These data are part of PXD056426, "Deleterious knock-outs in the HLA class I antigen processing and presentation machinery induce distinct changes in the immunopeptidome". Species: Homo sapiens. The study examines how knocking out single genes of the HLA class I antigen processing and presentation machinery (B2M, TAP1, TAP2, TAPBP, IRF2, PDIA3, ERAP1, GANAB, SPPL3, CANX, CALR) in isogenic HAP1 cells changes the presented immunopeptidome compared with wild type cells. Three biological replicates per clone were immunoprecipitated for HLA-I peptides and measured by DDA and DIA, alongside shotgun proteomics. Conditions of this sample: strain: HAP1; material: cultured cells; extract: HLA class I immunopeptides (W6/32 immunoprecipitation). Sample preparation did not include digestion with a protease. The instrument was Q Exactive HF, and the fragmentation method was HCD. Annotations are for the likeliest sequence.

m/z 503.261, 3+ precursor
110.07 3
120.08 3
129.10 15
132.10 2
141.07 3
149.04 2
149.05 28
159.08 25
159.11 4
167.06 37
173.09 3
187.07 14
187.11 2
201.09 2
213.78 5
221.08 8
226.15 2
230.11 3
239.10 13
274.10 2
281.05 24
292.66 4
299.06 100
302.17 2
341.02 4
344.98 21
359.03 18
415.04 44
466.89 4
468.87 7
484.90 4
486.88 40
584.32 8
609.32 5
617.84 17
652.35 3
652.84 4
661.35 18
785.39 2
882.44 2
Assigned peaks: 230.11 = y_2, 584.32 = y_5, 292.66 = y_5++, 785.39 = y_8, 882.44 = y_9, 617.84 = y_12++, 661.35 = y_13++, 187.07 = b_2, 274.10 = b_3, 609.32 = y_12-NH3++, 652.35 = y_13-H2O++, 652.84 = y_13-NH3++, 159.08 = a_2
Proposed peptide: DASPRVPGGSPRTPN
Certainty: 90%
Other possibilities: n/a
Calculated monoisotopic mass: 1506.7539 Da
Bond coverage: 6 of 14
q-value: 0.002
Source protein: Cytoplasmic dynein 1 light intermediate chain 1 (DYNC1LI1, Q9Y6G9)
Organism: Homo sapiens
Precursor neutral mass: 1506.761 Da